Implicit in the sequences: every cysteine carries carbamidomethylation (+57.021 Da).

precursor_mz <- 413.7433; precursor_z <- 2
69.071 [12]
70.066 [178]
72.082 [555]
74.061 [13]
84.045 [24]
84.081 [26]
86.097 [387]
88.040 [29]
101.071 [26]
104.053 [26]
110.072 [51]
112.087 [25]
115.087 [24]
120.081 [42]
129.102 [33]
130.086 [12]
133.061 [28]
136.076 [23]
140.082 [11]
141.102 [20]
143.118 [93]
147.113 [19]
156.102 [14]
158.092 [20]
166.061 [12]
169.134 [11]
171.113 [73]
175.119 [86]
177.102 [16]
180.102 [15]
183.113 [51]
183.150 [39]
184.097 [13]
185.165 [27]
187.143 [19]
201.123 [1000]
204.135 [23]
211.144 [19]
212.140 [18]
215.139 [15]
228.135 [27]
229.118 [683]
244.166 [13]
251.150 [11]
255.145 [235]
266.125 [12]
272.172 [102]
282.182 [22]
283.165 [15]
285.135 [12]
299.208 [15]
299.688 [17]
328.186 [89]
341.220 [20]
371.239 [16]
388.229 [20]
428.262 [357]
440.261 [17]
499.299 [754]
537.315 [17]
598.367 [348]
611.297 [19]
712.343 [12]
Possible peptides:
1. DLVAGVPR, probability 0.99
Mods: none; Observed mass: 825.472 Da; Order taken from the database: D1-L2
Ions assigned: 70.066 -> Imm-P; 72.082 -> Imm-V; 86.097 -> Imm-L/I; 88.040 -> a1; 112.087 -> Imm-R-NH3; 143.118 -> internal VA-CO; 158.092 -> y1-NH3; 171.113 -> internal VA; 175.119 -> y1; 201.123 -> a2; 228.135 -> internal VAG; 229.118 -> b2; 255.145 -> y2-NH3; 272.172 -> y2; 299.688 -> y6(2+); 328.186 -> b3; 341.220 -> internal LVAG; 371.239 -> y3; 428.262 -> y4; 499.299 -> y5; 598.367 -> y6

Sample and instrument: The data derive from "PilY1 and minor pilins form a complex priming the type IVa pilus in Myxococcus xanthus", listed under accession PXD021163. The sample comes from Myxococcus xanthus DK 1622. The sample: strain: DK1622 derivative. Digestion of the proteins employed trypsin. The experiment used Q Exactive as its mass spectrometer.